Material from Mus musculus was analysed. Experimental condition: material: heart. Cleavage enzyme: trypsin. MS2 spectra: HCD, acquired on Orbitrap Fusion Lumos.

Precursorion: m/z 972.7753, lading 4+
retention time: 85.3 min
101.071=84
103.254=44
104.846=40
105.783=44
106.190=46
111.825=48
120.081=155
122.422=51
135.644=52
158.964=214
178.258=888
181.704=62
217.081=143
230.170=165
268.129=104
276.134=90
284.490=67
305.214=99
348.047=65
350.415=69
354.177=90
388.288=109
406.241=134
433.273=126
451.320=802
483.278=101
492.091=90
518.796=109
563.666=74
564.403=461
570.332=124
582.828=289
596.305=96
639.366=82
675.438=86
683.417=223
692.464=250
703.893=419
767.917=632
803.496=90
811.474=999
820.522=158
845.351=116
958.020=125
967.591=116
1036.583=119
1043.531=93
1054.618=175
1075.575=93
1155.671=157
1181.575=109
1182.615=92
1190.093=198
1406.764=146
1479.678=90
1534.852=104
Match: (+304.21)-QHLQPGAQLEQPTSISEDDLIQTSFQQLK(+304.21), probability 0.99
PTMs: a TMTpro tag on the N-terminus and a TMTpro tag on K29; Formula: C158[13C]14H277N41[15N]4O56; Calculated monoisotopic mass: 3887.0562 Da; Explained intensity: 71%; Bond coverage: 18 of 28; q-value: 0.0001; Protein: Telomerase protein component 1 (Tep1, P97499); Position in protein: 1119-1147; Measured neutral mass: 3887.072 Da; Order taken from the database: P5-G6, P12-D19, L20-Q22
What each peak is: immonium Q at 101.07, immonium F at 120.08, int. SE at 217.08, int. FQ at 276.13, whole tag at 305.21, int. QPGA at 354.18, b4^2 at 406.24, b1 at 433.27, y1 at 451.32, b6^2 at 483.28, b7^2 at 518.80, y2 at 564.40, b2 at 570.33, b8^2 at 582.83, int. PGAQLE at 596.31, b9^2 at 639.37, y3-NH3 at 675.44, b3 at 683.42, y3 at 692.46, b10^2 at 703.89, b11^2 at 767.92, y4-NH3 at 803.50, b4 at 811.47, y4 at 820.52, b15-H2O^2 at 958.02, y5 at 967.59, b7 at 1036.58, y6 at 1054.62, y7 at 1155.67, b19-NH3^2 at 1181.58, b19^2 at 1190.09, b10 at 1406.76